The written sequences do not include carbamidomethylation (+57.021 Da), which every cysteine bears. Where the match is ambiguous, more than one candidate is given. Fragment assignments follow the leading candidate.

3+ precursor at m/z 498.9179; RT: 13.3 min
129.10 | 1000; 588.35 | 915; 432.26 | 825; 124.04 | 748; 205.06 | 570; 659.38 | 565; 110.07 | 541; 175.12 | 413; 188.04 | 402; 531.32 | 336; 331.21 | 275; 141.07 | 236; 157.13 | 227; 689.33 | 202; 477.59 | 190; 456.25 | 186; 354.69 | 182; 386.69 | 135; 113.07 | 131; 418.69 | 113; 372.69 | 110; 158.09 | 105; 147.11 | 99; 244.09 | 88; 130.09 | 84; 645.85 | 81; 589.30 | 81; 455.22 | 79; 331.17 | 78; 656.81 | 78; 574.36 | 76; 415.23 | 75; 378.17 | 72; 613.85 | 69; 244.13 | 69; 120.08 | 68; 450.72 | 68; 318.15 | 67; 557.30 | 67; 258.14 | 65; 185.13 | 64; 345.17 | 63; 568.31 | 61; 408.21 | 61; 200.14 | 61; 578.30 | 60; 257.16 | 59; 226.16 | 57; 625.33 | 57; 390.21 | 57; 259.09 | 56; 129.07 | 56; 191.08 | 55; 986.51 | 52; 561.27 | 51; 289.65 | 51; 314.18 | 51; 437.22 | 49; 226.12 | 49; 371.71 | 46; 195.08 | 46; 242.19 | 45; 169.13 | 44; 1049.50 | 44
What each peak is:
ion	m/z
y1	175.12
y3	331.21
y4	432.26
y5	531.32
y6	588.35
y7	659.38
y10	1049.50
y11^2+	589.30
y12^2+	645.85
b2	205.06
b3	318.15
b5	561.27
b6	689.33
b6^2+	345.17
b7^2+	418.69
y1-NH3	158.09
y2-NH3	257.16
y3-NH3	314.18
y4-NH3	415.23
y11-CH4SO^2+	557.30
y12-CH4SO^2+	613.85
b2-CH4SO	141.07
b6-CH4SO	625.33
prec-CH4SO^3+	477.59
int AG	129.07
int IK	242.19
int DQ	244.09
int KD	244.13
int GVT	258.14
Call: GM[Oxidation]IKDQM[Oxidation]AGVTGVR (high, 99%)
Mods: oxidation on M2 and oxidation on M7
Formula: C60H107N19O21S2
Theoretical neutral mass: 1493.7330 Da
Precursor error: -0.8 ppm
Matched intensity: 53%
Backbone bonds with an ion: 11 of 13
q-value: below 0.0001
From protein: Elongation factor G (fusA, B6ENH1)
Position in protein: 625-638
Organism: Aliivibrio salmonicida
Measured neutral mass: 1493.732 Da
Stretches of unproven order: G1-M2, G12-V13

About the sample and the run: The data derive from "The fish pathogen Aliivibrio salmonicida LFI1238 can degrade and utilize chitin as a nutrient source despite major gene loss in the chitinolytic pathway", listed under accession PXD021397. Biological source: Aliivibrio salmonicida LFI1238. Sample details: strain: LFI1238; medium: minimal medium with 1% beta-chitin as sole carbon source; time: mid-exponential phase. The enzyme used for digestion was trypsin. Data were collected with HCD fragmentation on Q Exactive.